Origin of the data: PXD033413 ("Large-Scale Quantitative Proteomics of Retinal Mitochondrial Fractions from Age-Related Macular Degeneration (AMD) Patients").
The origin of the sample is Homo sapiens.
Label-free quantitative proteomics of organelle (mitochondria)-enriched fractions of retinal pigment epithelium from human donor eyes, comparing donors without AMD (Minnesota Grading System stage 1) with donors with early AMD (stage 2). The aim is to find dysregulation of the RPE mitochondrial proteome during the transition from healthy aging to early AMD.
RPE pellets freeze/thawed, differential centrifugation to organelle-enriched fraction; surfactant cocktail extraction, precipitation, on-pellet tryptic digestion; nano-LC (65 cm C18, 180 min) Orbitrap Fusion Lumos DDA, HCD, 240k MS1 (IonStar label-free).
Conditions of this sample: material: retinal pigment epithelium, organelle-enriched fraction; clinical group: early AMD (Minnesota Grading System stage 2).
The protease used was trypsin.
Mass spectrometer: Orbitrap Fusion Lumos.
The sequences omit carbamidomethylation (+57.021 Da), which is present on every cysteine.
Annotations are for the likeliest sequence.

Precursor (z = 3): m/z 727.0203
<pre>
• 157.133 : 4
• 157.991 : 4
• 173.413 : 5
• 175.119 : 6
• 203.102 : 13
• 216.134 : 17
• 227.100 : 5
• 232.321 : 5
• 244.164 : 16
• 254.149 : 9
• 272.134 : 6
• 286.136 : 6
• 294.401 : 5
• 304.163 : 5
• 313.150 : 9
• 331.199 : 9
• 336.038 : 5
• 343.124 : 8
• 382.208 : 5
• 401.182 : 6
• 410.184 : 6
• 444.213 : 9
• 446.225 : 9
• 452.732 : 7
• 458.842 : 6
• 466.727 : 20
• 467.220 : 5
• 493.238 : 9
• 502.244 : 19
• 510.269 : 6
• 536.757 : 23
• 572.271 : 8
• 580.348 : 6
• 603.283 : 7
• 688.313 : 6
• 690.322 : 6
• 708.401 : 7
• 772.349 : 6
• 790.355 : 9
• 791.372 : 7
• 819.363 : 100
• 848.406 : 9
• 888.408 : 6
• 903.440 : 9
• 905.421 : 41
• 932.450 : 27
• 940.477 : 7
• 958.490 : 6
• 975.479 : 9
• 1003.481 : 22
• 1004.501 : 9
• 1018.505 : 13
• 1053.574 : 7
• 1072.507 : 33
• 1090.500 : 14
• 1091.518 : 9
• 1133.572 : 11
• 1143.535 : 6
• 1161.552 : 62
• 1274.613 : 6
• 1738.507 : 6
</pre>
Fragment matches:
* 244.164 = y2 +KP
* 331.199 = y3 +S
* 446.225 = y4 +D
* 848.406 = y8
* 905.421 = y9 +G
* 1018.505 = y10 +L
* 272.134 = b2 +DR
* 603.283 = b5 +PSF
* 690.322 = b6 +S
* 819.363 = b7 +E
* 410.184 = b7++
* 932.450 = b8 +I
* 466.727 = b8++
* 1003.481 = b9 +A
* 502.244 = b9++
* 1090.500 = b10 +S
* 1161.552 = b11 +A
* 888.408 = y9-NH3
* 444.213 = y9-H2O++
* 401.182 = b7-H2O++
* 493.238 = b9-H2O++
* 1072.507 = b10-H2O
* 536.757 = b10-H2O++
* 1143.535 = b11-H2O
* 572.271 = b11-H2O++
* 791.372 = a7
* 216.134 = SK internal
Proposed sequence: DRPSFSEIASALGDSTVDSKP - firm
Modified residues: none
Error: -2.3 ppm
Intensity explained: 69%
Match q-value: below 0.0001
Protein match: Inactive tyrosine-protein kinase 7 (PTK7, Q13308)
Protein's organism: Homo sapiens
Neutral mass: 2178.039 Da
Order not fixed by the main ion series: D1-R2, P3-F5, D14-V17, K20-P21